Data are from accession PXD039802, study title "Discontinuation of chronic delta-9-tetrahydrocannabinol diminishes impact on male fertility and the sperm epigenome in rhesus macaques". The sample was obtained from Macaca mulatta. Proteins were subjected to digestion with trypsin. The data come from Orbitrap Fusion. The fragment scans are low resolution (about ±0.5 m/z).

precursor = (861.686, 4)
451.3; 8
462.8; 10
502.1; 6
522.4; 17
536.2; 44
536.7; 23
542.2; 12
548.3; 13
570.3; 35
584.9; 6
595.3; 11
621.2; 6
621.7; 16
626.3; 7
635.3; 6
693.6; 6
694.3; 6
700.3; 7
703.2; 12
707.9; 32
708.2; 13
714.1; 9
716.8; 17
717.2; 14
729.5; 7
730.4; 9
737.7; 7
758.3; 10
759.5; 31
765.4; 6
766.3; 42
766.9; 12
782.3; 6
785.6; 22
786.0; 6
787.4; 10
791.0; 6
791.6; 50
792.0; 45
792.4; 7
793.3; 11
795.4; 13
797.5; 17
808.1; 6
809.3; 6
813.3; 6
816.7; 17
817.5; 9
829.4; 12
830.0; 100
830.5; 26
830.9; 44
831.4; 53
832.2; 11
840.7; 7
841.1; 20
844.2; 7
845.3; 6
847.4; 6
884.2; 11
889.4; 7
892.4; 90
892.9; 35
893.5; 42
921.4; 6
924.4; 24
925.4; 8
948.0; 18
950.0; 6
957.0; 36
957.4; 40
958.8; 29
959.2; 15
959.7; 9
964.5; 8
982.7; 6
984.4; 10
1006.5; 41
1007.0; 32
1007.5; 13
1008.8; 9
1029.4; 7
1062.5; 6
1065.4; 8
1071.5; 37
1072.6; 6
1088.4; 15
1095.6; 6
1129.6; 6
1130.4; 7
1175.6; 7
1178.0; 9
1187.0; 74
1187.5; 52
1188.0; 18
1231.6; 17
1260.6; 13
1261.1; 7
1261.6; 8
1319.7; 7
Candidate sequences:
1) [TMTpro]-HQPQEFPTYVEPTNDEIC[Carbamidomethyl]EAFRK[TMTpro] 99%
Modifications: a TMTpro tag on the N-terminus, carbamidomethylation on C18 and a TMTpro tag on K23 | Formula: C141[13C]14H233N35[15N]4O47S | Calculated mass: 3442.7113 Da | Matched intensity: 34% | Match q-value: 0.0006 | Measured neutral mass: 3442.715 Da | Order not fixed by the main ion series: H1-Q2, P3-Q4, P12-R22
Matched peaks:
892.4,y12^2
1187.0,y17^2
792.0,y17^3
536.2,b6^2
766.3,b10^2
1006.5,y14^2
957.4,y13^2
1071.5,b6
570.3,b2
759.5,y16^3
924.4,b5
716.8,b9^2
1088.4,y15^2
795.4,b4
1260.6,y18^2
542.2,a2
462.8,b5^2
925.4,b5 isotope
451.3,y1
1072.6,b6 isotope